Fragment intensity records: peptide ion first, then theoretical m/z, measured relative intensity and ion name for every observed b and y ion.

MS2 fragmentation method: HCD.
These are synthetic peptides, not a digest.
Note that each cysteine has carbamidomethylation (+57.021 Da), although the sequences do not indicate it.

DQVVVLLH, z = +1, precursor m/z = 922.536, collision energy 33
156.077:0.93 [y1+]
244.093:0.60 [b2+]
269.161:0.41 [y2+]
343.161:1.00 [b3+]
382.245:0.30 [y3+]
442.230:1.00 [b4+]
481.313:0.20 [y4+]
541.298:0.62 [b5+]
580.382:0.04 [y5+]
654.382:0.24 [b6+]
767.466:0.06 [b7+]

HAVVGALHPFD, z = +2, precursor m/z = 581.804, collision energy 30
209.103:0.88 [b2+]
281.113:0.16 [y2+]
308.172:0.29 [b3+]
378.166:1.00 [y3+]
393.224:0.28 [b8++]
407.240:0.13 [b4+]
441.751:0.05 [b9++]
464.262:0.03 [b5+]
535.299:0.14 [b6+]
628.309:0.03 [y5+]
648.383:0.54 [b7+]
699.346:0.02 [y6+]
756.367:0.16 [y7+]
785.442:0.47 [b8+]
855.436:0.26 [y8+]
954.504:0.38 [y9+]
1025.542:0.21 [y10+]

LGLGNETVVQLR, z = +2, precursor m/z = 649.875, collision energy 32
171.113:0.25 [b2+]
175.119:0.20 [y1+]
284.197:0.07 [b3+]
288.203:0.16 [y2+]
341.218:0.06 [b4+]
416.262:0.35 [y3+]
455.261:0.03 [b5+]
515.330:0.60 [y4+]
564.822:0.03 [y10++]
593.333:0.06 [y11++]
614.398:0.47 [y5+]
685.352:0.01 [b7+]
715.446:1.00 [y6+]
844.489:0.43 [y7+]
958.532:0.39 [y8+]
1015.553:0.92 [y9+]
1128.637:0.07 [y10+]
1185.659:0.15 [y11+]

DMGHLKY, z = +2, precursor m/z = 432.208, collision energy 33
182.081:1.00 [y1+]
247.075:0.13 [b2+]
280.663:0.12 [y4++]
304.096:0.02 [b3+]
309.174:0.27 [y5++]
310.176:0.40 [y2+]
374.694:0.16 [y6++]
423.260:0.17 [y3+]
441.155:0.44 [b4+]
554.239:0.19 [b5+]
560.319:0.08 [y4+]
617.341:0.52 [y5+]
682.334:0.06 [b6+]
748.381:0.04 [y6+]

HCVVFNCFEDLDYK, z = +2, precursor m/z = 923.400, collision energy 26
147.113:0.17 [y1+]
298.097:1.00 [b2+]
310.176:0.80 [y2+]
397.165:0.46 [b3+]
425.203:0.26 [y3+]
496.234:0.57 [b4+]
538.287:0.28 [y4+]
643.302:0.24 [b5+]
653.314:0.17 [y5+]
654.760:0.04 [b10++]
757.345:0.13 [b6+]
768.816:0.02 [b12++]
782.357:0.07 [y6+]
854.871:0.12 [y13++]
917.376:0.09 [b7+]
929.425:0.11 [y7+]
1064.444:0.07 [b8+]
1089.456:0.15 [y8+]
1193.487:0.12 [b9+]
1203.499:0.30 [y9+]
1308.514:0.19 [b10+]
1350.567:0.47 [y10+]
1421.598:0.10 [b11+]
1449.635:0.33 [y11+]
1536.625:0.33 [b12+]
1548.704:0.33 [y12+]
1708.734:0.10 [y13+]

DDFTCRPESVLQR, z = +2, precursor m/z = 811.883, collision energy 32
175.119:0.41 [y1+]
378.130:0.07 [b3+]
416.262:0.05 [y3+]
479.177:0.05 [b4+]
602.362:0.12 [y5+]
623.322:0.04 [y10++]
696.856:1.00 [y11++]
754.370:0.54 [y12++]
795.309:0.07 [b6+]
828.457:0.39 [y7+]
1021.404:0.06 [b8+]
1108.436:0.04 [b9+]
1207.505:0.07 [b10+]
1320.589:0.05 [b11+]
1448.647:0.02 [b12+]

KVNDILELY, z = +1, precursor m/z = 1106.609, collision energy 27
295.165:0.01 [y2+]
342.214:0.06 [b3+]
457.241:0.24 [b4+]
537.292:0.02 [y4+]
570.325:0.39 [b5+]
683.409:0.44 [b6+]
812.451:0.69 [b7+]
925.535:1.00 [b8+]

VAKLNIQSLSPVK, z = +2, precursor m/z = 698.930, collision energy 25
147.113:0.13 [y1+]
299.208:0.18 [b3+]
343.234:0.22 [y3+]
412.292:0.33 [b4+]
430.266:0.22 [y4+]
526.335:0.09 [b5+]
543.350:0.04 [y5+]
613.877:1.00 [y11++]
630.382:0.16 [y6+]
639.419:0.15 [b6+]
649.396:0.33 [y12++]
758.441:0.27 [y7+]
767.477:0.04 [b7+]
871.525:0.16 [y8+]
967.594:0.15 [b9+]
985.568:0.62 [y9+]
1054.625:0.16 [b10+]
1098.652:0.58 [y10+]
1226.747:0.11 [y11+]
1250.747:0.09 [b12+]

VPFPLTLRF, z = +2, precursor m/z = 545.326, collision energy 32
197.128:0.20 [b2+]
344.197:0.05 [b3+]
373.732:0.27 [y6++]
447.266:0.07 [y7++]
495.792:0.09 [y8++]
536.319:0.08 [y4+]
649.403:0.08 [y5+]
746.456:1.00 [y6+]
893.524:0.30 [y7+]
990.577:0.10 [y8+]

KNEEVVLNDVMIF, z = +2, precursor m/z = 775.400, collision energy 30
166.086:0.24 [y1+]
243.145:0.02 [b2+]
279.170:0.76 [y2+]
350.187:0.02 [b6++]
372.188:0.05 [b3+]
406.729:0.05 [b7++]
410.211:0.09 [y3+]
463.751:0.06 [b8++]
501.230:0.11 [b4+]
521.264:0.71 [b9++]
570.798:0.26 [b10++]
600.299:0.47 [b5+]
636.319:0.06 [b11++]
692.861:0.02 [b12++]
699.367:0.67 [b6+]
812.451:0.35 [b7+]
851.433:0.02 [y7+]
926.494:0.11 [b8+]
1041.521:1.00 [b9+]
1140.589:0.97 [b10+]
1271.630:0.99 [b11+]
1384.714:0.03 [b12+]

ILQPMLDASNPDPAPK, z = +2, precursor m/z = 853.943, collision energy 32
147.113:0.03 [y1+]
227.175:0.35 [b2+]
244.166:0.39 [y2+]
315.203:0.03 [y3+]
355.234:0.23 [b3+]
412.255:0.77 [y4+]
452.287:0.01 [b4+]
527.282:0.02 [y5+]
583.327:0.03 [b5+]
624.335:0.29 [y6+]
676.829:0.24 [y13++]
696.411:0.01 [b6+]
738.378:0.10 [y7+]
740.859:0.01 [y14++]
825.410:0.16 [y8+]
896.447:0.22 [y9+]
1011.474:0.30 [y10+]
1124.558:0.20 [y11+]
1255.599:0.10 [y12+]
1352.651:1.00 [y13+]
1463.720:0.06 [b14+]
1480.710:0.01 [y14+]

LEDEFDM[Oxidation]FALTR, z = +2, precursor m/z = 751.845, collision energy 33
175.119:0.39 [y1+]
243.134:1.00 [b2+]
276.167:0.59 [y2+]
358.161:0.72 [b3+]
377.699:0.03 [y6++]
389.251:0.63 [y3+]
460.288:0.56 [y4+]
487.203:0.20 [b4+]
508.747:0.11 [y8++]
607.356:0.58 [y5+]
634.272:0.06 [b5+]
749.299:0.05 [b6+]
754.392:0.47 [y6+]
869.419:0.94 [y7+]
1016.487:0.83 [y8+]
1043.403:0.02 [b8+]
1145.530:0.27 [y9+]
1260.557:0.94 [y10+]
1389.599:0.16 [y11+]

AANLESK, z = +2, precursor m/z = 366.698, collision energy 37
143.081:0.43 [b2+]
147.113:0.35 [y1+]
234.145:1.00 [y2+]
257.124:0.05 [b3+]
363.187:0.24 [y3+]
476.271:0.17 [y4+]
590.314:0.14 [y5+]
661.352:0.06 [y6+]

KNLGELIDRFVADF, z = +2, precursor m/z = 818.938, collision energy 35
166.086:0.50 [y1+]
243.145:0.67 [b2+]
281.113:0.36 [y2+]
352.150:0.08 [y3+]
356.229:0.58 [b3+]
413.251:0.22 [b4+]
451.219:0.03 [y4+]
520.298:0.22 [b9++]
542.293:0.28 [b5+]
593.833:0.28 [b10++]
643.367:0.42 [b11++]
655.377:0.22 [b6+]
678.885:0.25 [b12++]
736.399:0.72 [b13++]
754.388:0.83 [y6+]
768.461:0.08 [b7+]
869.415:0.56 [y7+]
883.488:0.11 [b8+]
982.499:0.69 [y8+]
1039.589:0.08 [b9+]
1095.583:0.75 [y9+]
1186.658:0.06 [b10+]
1224.626:0.28 [y10+]
1281.647:1.00 [y11+]
1285.726:0.06 [b11+]
1394.731:0.28 [y12+]